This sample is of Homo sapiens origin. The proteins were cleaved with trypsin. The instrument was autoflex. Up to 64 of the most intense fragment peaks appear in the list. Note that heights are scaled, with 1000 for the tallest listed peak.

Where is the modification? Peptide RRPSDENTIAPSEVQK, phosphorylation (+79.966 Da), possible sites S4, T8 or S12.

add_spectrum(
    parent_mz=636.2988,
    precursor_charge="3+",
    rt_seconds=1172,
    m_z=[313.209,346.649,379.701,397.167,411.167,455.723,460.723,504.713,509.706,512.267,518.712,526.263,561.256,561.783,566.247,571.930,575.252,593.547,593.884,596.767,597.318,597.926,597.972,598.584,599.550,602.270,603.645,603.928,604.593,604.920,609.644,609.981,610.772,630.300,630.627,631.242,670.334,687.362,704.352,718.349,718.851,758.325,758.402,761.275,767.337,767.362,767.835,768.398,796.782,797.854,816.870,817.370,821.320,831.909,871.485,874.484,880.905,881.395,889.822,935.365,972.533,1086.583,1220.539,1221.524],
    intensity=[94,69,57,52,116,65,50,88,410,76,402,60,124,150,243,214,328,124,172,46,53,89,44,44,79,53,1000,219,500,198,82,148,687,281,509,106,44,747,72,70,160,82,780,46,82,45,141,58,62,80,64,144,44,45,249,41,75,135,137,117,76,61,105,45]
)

The residue carrying it is S4: RRPS(ph)DENTIAPSEVQK. The assignment to S4 agrees with b6++ at 411.167, b7+ at 935.365 and y9+ at 972.533, while the assignment to T8 does not. Checked against b10++ at 610.772, y6+ at 687.362 and y7+ at 758.402: S4 fits, no fit for S12.

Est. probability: 99%
Fragment assignments: 687.362 [y6+], 758.402 [y7+], 379.701 [y7++], 871.485 [y8+], 972.533 [y9+], 1086.583 [y10+], 797.854 [y14++], 313.209 [b2+], 346.649 [b5++], 821.320 [b6+], 411.167 [b6++], 935.365 [b7+], 518.712 [b8++], 575.252 [b9++], 1220.539 [b10+], 610.772 [b10++], 767.337 [b13++], 816.870 [b14++], 880.905 [b15++], 670.334 [y6-NH3+], 509.706 [b8-H2O++], 526.263 [b9-H3PO4++], 566.247 [b9-H2O++], 561.783 [b10-H3PO4++], 718.349 [b13-H3PO4++], 758.325 [b13-H2O++], 831.909 [b15-H3PO4++], 603.645 [parent-H3PO4+++], 630.300 [parent-H2O+++], 630.627 [parent-NH3+++], 767.835 [b13++ 13C]